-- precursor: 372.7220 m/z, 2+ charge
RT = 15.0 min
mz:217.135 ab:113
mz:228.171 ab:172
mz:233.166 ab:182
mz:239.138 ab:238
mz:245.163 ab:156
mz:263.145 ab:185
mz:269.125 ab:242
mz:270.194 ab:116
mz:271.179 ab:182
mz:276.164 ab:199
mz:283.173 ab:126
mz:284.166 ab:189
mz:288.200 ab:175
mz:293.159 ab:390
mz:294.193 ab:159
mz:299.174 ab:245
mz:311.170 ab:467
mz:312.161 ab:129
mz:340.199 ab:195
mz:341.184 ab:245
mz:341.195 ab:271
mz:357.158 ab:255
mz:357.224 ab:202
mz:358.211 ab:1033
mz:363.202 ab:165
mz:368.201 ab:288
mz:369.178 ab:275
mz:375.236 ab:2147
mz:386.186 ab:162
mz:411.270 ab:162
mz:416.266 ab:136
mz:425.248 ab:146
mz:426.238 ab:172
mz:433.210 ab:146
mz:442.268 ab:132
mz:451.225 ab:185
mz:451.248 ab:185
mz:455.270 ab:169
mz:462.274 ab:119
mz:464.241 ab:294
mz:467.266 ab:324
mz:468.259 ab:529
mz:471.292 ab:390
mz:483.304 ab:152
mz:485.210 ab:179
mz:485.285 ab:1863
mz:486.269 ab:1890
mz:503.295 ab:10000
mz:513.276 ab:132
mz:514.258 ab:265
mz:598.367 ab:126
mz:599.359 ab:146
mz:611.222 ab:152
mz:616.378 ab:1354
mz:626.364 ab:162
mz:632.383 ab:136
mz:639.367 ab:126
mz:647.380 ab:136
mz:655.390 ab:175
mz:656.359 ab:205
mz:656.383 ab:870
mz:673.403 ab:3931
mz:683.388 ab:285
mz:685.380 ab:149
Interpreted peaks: 288.20: y2, 375.24: y3, 503.30: y4, 616.38: y5, 673.40: y6, 270.19: y2-H2O, 271.18: y2-NH3, 357.22: y3-H2O, 358.21: y3-NH3, 485.29: y4-H2O, 486.27: y4-NH3, 598.37: y5-H2O, 599.36: y5-NH3, 655.39: y6-H2O, 299.17: int. GIQ, 442.27: int. IQSI
Leading candidate: AGIQSIR
Estimated probability: 99%
Monoisotopic mass: 743.4290 Da
Precursor error: +0.6 ppm
Bond coverage: 5 of 6
Protein: DNA-directed RNA polymerase subunit beta' (rpoC, Q57CP9)
Protein positions: 872-878
Organism: Brucella abortus
Precursor neutral mass: 743.429 Da
Stretches of unproven order: I6-R7

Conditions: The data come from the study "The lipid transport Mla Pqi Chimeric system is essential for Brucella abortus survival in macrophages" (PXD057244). The sample derives from Brucella abortus. Proteolytic enzyme: trypsin. Spectra were acquired on timsTOF Pro.